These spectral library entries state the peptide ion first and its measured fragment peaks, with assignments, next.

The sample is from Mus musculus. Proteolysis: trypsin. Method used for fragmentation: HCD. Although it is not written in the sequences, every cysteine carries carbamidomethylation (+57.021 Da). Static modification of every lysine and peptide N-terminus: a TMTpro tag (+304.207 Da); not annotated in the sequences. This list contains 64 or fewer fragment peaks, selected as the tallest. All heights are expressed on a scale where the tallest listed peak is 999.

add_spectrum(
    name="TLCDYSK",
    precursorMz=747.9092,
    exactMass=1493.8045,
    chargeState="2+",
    mz_array=[148.30, 148.86, 175.12, 175.16, 176.21, 179.17, 230.17, 232.18, 305.21, 306.16, 358.77, 390.25, 392.25, 406.26, 414.12, 445.97, 451.32, 452.29, 454.26, 482.44, 519.35, 520.31, 535.62, 538.35, 548.37, 549.38, 633.39, 634.25, 635.37, 651.38, 679.38, 701.42, 720.38, 738.91, 765.75, 775.47, 794.40, 816.44, 927.43, 928.43, 957.47, 976.47, 1016.51, 1030.47, 1044.50, 1062.51, 1089.56, 1110.44, 1190.61, 1262.64, 1265.65, 1304.66, 1315.67, 1316.66, 1319.67, 1321.69, 1332.69, 1333.68, 1334.56, 1334.68, 1337.69, 1339.69, 1359.80, 1363.68],
    intensity_array=[31, 21, 21, 22, 21, 25, 150, 86, 96, 44, 23, 18, 75, 195, 18, 17, 154, 18, 18, 20, 92, 40, 18, 153, 29, 34, 41, 18, 24, 23, 102, 379, 30, 68, 20, 38, 410, 82, 18, 22, 156, 172, 25, 23, 142, 26, 153, 21, 67, 56, 100, 21, 30, 86, 40, 52, 189, 641, 19, 999, 275, 480, 19, 42],
    ion=["", "", "", "", "", "", "", "", "intact tag", "", "", "", "", "b1", "", "", "y1", "", "", "", "b2", "", "", "y2", "", "", "", "", "", "a3", "b3", "y3", "", "p-H2O^2", "", "", "b4", "y4", "", "", "b5", "y5", "a6", "", "b6", "", "y6", "", "", "", "", "", "", "", "", "", "", "", "", "", "", "", "", ""]
)
Chance of being right: 99%

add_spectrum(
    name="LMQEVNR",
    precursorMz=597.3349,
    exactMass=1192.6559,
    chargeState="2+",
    mz_array=[153.10, 158.09, 175.12, 175.12, 212.10, 222.28, 230.17, 232.18, 242.15, 255.11, 258.11, 272.14, 289.16, 305.22, 366.18, 371.20, 388.23, 389.15, 390.30, 418.30, 451.32, 479.26, 517.27, 549.34, 555.31, 576.33, 588.33, 588.82, 609.39, 614.39, 618.38, 645.33, 677.40, 684.35, 715.43, 733.47, 760.45, 776.37, 778.45, 797.44, 806.44, 889.46, 905.51, 925.49, 932.56, 961.49, 962.49, 964.49, 1015.50, 1016.50, 1018.51, 1019.55, 1020.52, 1021.52, 1031.54, 1032.53, 1033.52, 1035.53, 1036.53, 1038.54, 1061.52, 1062.52, 1064.53, 1066.54],
    intensity_array=[27, 98, 334, 29, 34, 26, 107, 29, 27, 63, 27, 158, 45, 83, 73, 30, 230, 41, 38, 210, 65, 37, 32, 124, 38, 37, 34, 172, 71, 57, 31, 42, 140, 132, 72, 28, 43, 204, 43, 35, 398, 57, 179, 41, 27, 42, 51, 154, 46, 104, 75, 94, 63, 127, 90, 339, 999, 435, 762, 920, 37, 78, 106, 60],
    ion=["", "y1-NH3", "y1", "", "", "", "", "", "", "", "", "y2-NH3", "y2", "intact tag", "", "y3-NH3", "y3", "internal MQE", "a1", "b1", "", "", "y4", "b2", "", "", "p-H2O^2", "p-NH3^2", "", "", "", "y5", "b3", "", "", "", "", "y6", "a4", "", "b4", "", "b5", "", "", "", "", "", "", "", "", "b6", "", "", "", "", "", "", "", "", "", "", "", ""]
)
Chance of being right: 99%

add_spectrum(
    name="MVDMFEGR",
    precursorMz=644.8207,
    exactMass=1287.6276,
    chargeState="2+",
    mz_array=[120.08, 136.08, 154.10, 156.08, 158.09, 159.09, 175.12, 178.14, 215.11, 230.17, 232.14, 232.18, 233.18, 247.07, 264.10, 305.21, 433.27, 436.25, 451.32, 508.25, 535.32, 550.39, 580.36, 618.35, 628.36, 635.82, 639.29, 650.35, 721.40, 749.39, 754.32, 761.44, 769.50, 781.39, 853.39, 884.46, 900.46, 912.46, 928.46, 984.43, 1025.54, 1029.51, 1056.46, 1057.50, 1059.47, 1110.48, 1110.64, 1111.65, 1112.64, 1113.48, 1114.50, 1115.49, 1115.66, 1116.49, 1117.66, 1126.50, 1127.50, 1128.50, 1128.63, 1131.51, 1132.51, 1133.52, 1157.50, 1162.51],
    intensity_array=[263, 298, 46, 78, 102, 85, 190, 58, 110, 100, 528, 40, 70, 68, 70, 85, 48, 177, 294, 45, 61, 82, 46, 192, 52, 47, 999, 622, 42, 332, 73, 95, 50, 261, 141, 47, 51, 213, 168, 65, 74, 48, 59, 240, 83, 155, 58, 200, 324, 51, 56, 54, 122, 62, 140, 263, 801, 991, 48, 460, 564, 697, 68, 43],
    ion=["imm(F)", "", "", "", "y1-NH3", "", "y1", "", "y2-NH3", "", "y2", "", "", "", "", "intact tag", "", "b1", "", "y4", "b2", "", "", "", "", "p-H2O^2", "y5", "b3", "", "", "y6", "", "", "b4", "y7", "", "a5", "", "b5", "", "", "a6", "", "b6", "", "", "", "", "", "", "", "", "", "", "", "", "", "", "", "", "", "", "", ""]
)
Chance of being right: 99%

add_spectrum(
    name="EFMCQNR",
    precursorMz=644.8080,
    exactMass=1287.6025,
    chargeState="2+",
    mz_array=[124.23, 125.28, 135.55, 136.08, 158.09, 175.12, 185.16, 197.99, 230.17, 269.84, 272.14, 274.28, 289.16, 305.16, 305.21, 383.17, 434.26, 447.33, 450.32, 451.32, 489.80, 581.33, 582.36, 591.38, 598.36, 609.39, 611.84, 612.83, 612.88, 616.36, 635.88, 636.30, 680.36, 708.29, 712.37, 724.42, 736.86, 844.40, 855.36, 872.39, 978.42, 1000.45, 1056.43, 1059.44, 1063.61, 1064.52, 1067.62, 1068.62, 1069.62, 1110.45, 1114.48, 1115.46, 1116.46, 1126.48, 1127.47, 1127.60, 1128.60, 1130.62, 1131.48, 1131.60, 1132.49, 1133.49, 1133.61, 1157.47],
    intensity_array=[32, 42, 32, 47, 51, 114, 36, 39, 119, 35, 55, 27, 33, 33, 57, 53, 119, 100, 37, 149, 34, 121, 40, 32, 40, 91, 35, 179, 999, 66, 47, 60, 31, 48, 206, 66, 41, 56, 191, 90, 39, 58, 81, 71, 127, 46, 55, 62, 111, 71, 108, 41, 86, 180, 627, 106, 140, 34, 347, 66, 408, 517, 96, 50],
    ion=["", "", "", "", "y1-NH3", "y1", "", "", "", "", "y2-NH3", "", "y2", "", "intact tag", "", "b1", "", "", "", "", "b2", "", "", "", "", "", "", "", "", "", "p-NH3^2", "", "y5", "b3", "", "", "a4", "y6", "b4", "", "b5", "", "", "", "", "", "", "", "", "b6", "", "", "", "", "", "", "", "", "", "", "", "", ""]
)
Chance of being right: 99%

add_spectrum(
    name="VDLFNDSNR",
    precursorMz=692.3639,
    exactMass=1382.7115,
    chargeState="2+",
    mz_array=[120.08, 136.08, 175.12, 197.10, 199.11, 227.10, 230.17, 232.18, 233.18, 305.21, 314.13, 376.19, 404.28, 418.30, 428.27, 442.27, 451.32, 519.31, 531.38, 555.32, 564.40, 596.82, 625.35, 629.24, 632.39, 659.44, 679.43, 683.85, 698.87, 728.46, 746.47, 756.39, 779.46, 808.47, 855.54, 865.42, 865.52, 879.51, 883.53, 893.50, 957.52, 958.02, 961.03, 966.54, 980.44, 1008.53, 1095.58, 1154.56, 1192.64, 1205.55, 1206.56, 1209.58, 1211.57, 1221.59, 1222.58, 1222.69, 1223.58, 1223.69, 1226.59, 1226.70, 1227.60, 1227.71, 1228.60, 1228.70],
    intensity_array=[141, 92, 355, 78, 150, 145, 176, 89, 111, 153, 89, 759, 181, 253, 184, 149, 441, 423, 205, 178, 317, 218, 80, 107, 180, 296, 346, 169, 92, 167, 512, 169, 120, 253, 164, 770, 107, 216, 342, 92, 99, 163, 88, 321, 266, 407, 129, 110, 423, 140, 147, 86, 89, 261, 754, 159, 999, 189, 458, 90, 502, 157, 551, 181],
    ion=["imm(F)", "", "y1", "", "", "", "", "", "", "intact tag", "", "y3", "b1", "", "", "", "", "b2", "", "", "", "", "", "", "b3", "", "", "p-NH3^2", "", "", "", "", "b4", "", "", "y7", "", "", "", "b5", "", "", "", "", "y8", "b6", "", "", "", "", "", "", "", "", "", "", "", "", "", "", "", "", "", ""]
)
Chance of being right: 99%